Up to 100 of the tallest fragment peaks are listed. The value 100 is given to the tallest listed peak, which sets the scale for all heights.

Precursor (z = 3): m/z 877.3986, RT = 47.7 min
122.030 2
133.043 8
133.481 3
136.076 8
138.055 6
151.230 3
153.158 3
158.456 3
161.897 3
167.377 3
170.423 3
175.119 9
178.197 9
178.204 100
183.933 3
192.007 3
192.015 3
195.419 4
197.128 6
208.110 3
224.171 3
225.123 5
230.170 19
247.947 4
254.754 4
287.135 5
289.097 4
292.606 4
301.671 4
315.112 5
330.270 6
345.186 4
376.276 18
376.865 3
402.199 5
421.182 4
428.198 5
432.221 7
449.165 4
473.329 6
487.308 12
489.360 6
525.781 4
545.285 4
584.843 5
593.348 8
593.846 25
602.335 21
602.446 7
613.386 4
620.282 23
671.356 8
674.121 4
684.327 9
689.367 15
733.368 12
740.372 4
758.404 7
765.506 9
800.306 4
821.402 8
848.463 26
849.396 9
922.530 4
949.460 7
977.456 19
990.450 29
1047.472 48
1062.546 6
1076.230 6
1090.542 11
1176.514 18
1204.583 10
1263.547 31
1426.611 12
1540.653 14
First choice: K[TMT6plex]EDSC[Carbamidomethyl]QLNYSEGPC[Carbamidomethyl]LGMQER
Probability: 0.98
Modified residues: a TMT 6/10/11-plex tag on K1, carbamidomethylation on C5 and carbamidomethylation on C14 | Molecular formula: C104[13C]4H173N30[15N]O39S3 | Calculated monoisotopic mass: 2629.1774 Da | Precursor mass error: -1.3 ppm | Matched intensity: 54% | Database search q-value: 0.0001
What each peak is: imm. C(cam) at 133.043, imm. Y at 136.076, y1 at 175.119, intact tag at 230.170, y2-NH3 at 287.135, int C[Carbamidomethyl]Q at 289.097, b3(2+) at 301.671, int GPC[Carbamidomethyl] at 315.112, a1 at 330.270, b4(2+) at 345.186, int GPC[Carbamidomethyl]L at 428.198, y3 at 432.221, b2 at 487.308, b3 at 602.335, y5 at 620.282, b4-H2O at 671.356, b9(2+) at 684.327, b4 at 689.367, y6 at 733.368, a5 at 821.402, b5 at 849.396, a6 at 949.460, b6 at 977.456, y8 at 990.450, y9 at 1047.472, a7 at 1062.546, b7 at 1090.542, y10 at 1176.514, b8 at 1204.583, y11 at 1263.547, y12 at 1426.611, y13 at 1540.653

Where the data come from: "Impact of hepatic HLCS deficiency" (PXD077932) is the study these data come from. The analysed material came from Mus musculus. Recorded for this sample: run type: fraction series; material: liver; genotype: Hlcs floxed; time: 24 h fasted; tmt mix: eGFP-injected control and iCre-injected Hlcs liver knockout; fraction: 11. The enzyme used for digestion was trypsin. Instrument and fragmentation method: Orbitrap Fusion Lumos, HCD.